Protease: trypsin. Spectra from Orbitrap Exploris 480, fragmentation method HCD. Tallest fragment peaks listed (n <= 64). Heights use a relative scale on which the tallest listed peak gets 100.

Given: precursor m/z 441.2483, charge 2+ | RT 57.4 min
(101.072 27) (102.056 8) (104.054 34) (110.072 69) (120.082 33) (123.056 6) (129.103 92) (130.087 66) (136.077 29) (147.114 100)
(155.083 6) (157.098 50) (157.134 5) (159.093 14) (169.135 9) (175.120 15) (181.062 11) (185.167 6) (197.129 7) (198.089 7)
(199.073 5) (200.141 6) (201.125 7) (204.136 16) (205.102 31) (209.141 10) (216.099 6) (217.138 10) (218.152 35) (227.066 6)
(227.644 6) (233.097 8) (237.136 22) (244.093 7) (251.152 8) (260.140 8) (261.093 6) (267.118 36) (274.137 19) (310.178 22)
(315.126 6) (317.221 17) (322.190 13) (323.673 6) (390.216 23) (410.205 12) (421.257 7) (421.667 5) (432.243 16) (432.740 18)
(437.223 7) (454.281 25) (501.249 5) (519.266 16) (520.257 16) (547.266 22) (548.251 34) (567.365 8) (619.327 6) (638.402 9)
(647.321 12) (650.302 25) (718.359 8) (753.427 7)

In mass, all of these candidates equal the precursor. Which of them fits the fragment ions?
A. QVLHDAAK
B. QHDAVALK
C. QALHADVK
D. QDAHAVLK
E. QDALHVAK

E. Matches (b and y ions) = 3 for A, 2 for B, 3 for C, 6 for D and 9 for E.

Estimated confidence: almost certain, 99%
Ions assigned: 101.072 = a1, 110.072 = immonium H, 129.103 = y1-H2O, 130.087 = y1-NH3, 147.114 = y1, 200.141 = y2-H2O, 201.125 = y2-NH3, 209.141 = int. HV-CO, 216.099 = a2, 218.152 = y2, 227.066 = b2-NH3, 227.644 = y4++, 237.136 = int. HV, 244.093 = b2, 251.152 = int. LH, 274.137 = b5-H2O++, 317.221 = y3, 322.190 = int. ALH, 323.673 = b6-H2O++, 410.205 = b4-H2O, 421.257 = int. ALHV, 432.243 = parent-H2O++, 432.740 = parent-NH3++, 454.281 = y4, 547.266 = b5-H2O, 548.251 = b5-NH3, 567.365 = y5, 638.402 = y6, 647.321 = b6-NH3, 718.359 = b7-NH3, 753.427 = y7